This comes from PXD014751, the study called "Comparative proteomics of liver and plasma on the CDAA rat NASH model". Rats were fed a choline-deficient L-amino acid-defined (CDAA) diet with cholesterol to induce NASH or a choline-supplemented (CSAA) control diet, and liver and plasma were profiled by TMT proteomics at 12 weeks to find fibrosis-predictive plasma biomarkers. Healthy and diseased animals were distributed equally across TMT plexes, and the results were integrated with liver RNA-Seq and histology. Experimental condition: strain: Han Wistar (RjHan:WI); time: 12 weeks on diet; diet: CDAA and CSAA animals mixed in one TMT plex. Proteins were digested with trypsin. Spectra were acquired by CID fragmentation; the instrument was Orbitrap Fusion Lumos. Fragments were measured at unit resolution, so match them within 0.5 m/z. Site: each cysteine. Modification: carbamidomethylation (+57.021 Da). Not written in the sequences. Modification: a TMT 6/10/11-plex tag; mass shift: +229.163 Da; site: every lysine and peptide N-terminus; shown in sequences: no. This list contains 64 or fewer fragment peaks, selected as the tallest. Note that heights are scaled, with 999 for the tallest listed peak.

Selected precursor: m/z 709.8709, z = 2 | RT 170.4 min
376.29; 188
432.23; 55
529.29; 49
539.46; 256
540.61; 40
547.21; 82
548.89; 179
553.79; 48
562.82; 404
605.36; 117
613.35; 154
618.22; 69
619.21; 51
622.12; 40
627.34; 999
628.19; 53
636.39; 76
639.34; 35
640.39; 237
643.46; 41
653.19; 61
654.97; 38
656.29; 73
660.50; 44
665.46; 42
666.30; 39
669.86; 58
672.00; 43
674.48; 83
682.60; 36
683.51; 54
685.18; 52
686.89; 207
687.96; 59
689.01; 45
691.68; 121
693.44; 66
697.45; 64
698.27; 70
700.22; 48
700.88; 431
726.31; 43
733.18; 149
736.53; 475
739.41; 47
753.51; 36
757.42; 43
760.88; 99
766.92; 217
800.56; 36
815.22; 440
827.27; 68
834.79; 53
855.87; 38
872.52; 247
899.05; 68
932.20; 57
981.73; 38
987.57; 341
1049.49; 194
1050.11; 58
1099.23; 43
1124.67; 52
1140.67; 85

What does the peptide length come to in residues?
Its length is 10 residues.

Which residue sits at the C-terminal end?
Phenylalanine (F).

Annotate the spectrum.
b9++ at 627.34, precursor-H2O++ at 700.88, b8++ at 562.82, b7 at 987.57, b6 at 872.52, y4 at 547.21, y3 at 432.23, b8 at 1124.67, y4-H2O at 529.29, b5-H2O at 739.41, b5 at 757.42

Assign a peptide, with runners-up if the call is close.
VLTLTDDHEF, near certain, 98%

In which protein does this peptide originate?
Protein phosphatase 1G (Ppm1g, F1LNI5), residues 423 to 432.

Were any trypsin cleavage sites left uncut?
Zero missed sites.

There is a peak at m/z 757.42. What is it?
Ion b5 is the peak at m/z 757.42: the first 5 residues (VLTLT), charge 1+.

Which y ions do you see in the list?
y3 and y4.